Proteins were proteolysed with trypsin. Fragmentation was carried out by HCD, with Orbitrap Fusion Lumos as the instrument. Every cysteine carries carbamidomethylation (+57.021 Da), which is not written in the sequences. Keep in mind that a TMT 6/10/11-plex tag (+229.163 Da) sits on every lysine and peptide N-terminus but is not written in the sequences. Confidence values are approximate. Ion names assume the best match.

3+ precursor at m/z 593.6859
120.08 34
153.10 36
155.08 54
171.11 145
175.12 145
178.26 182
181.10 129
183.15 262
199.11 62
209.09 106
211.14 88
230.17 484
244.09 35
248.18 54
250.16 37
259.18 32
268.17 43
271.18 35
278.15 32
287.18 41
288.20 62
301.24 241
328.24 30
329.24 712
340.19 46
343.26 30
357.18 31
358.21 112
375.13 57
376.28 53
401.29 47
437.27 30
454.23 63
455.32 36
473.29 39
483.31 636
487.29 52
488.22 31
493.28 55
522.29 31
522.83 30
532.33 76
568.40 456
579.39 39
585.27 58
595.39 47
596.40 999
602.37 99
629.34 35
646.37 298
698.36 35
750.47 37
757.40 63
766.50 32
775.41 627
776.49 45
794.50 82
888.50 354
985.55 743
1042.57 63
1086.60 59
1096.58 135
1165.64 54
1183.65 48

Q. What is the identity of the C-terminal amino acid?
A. R = arginine.

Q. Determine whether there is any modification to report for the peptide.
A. No, there is none to report.

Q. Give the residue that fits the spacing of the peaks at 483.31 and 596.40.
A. The peaks are 113.09 apart, matching leucine or isoleucine (L/I) with residue mass 113.08.

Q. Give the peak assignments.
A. 175.12 [y1]; 288.20 [y2]; 401.29 [y3]; 532.33 [y4]; 646.37 [y5]; 775.41 [y6]; 888.50 [y7]; 985.55 [y8]; 493.28 [y8++]; 1086.60 [y9]; 1183.65 [y10]; 329.24 [b1]; 483.31 [b3]; 596.40 [b4]; 794.50 [b6]; 271.18 [y2-NH3]; 629.34 [y5-NH3]; 757.40 [y6-H2O]; 1165.64 [y10-H2O]; 776.49 [b6-H2O]; 301.24 [a1]; 455.32 [a3]; 568.40 [a4]; 766.50 [a6]; 155.08 [int PG]; 171.11 [int GL]; 181.10 [int PT-H2O]; 183.15 [int LP-CO]; 199.11 [int PT]; 211.14 [int LP]; 244.09 [int EN]; 268.17 [int PGL]; 340.19 [int PIE]; 357.18 [int IEN]; 358.21 [int MIL]; 375.13 [int ENM]; 454.23 [int PIEN]; 488.22 [int IENM]; 585.27 [int PIENM]; 698.36 [int PIENMI]; 230.17 [tag ion]

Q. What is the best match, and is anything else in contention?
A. {"VPGLPTPIENMILR": 0.99}

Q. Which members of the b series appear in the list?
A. b1, b3, b4 and b6.

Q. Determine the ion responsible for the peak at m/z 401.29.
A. At m/z 401.29 the ion is y3, which denotes the last 3 residues (ILR), charge 1+.

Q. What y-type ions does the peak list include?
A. y1, y2, y3, y4, y5, y6, y7, y8, y9 and y10.

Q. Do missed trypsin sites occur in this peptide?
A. It has none.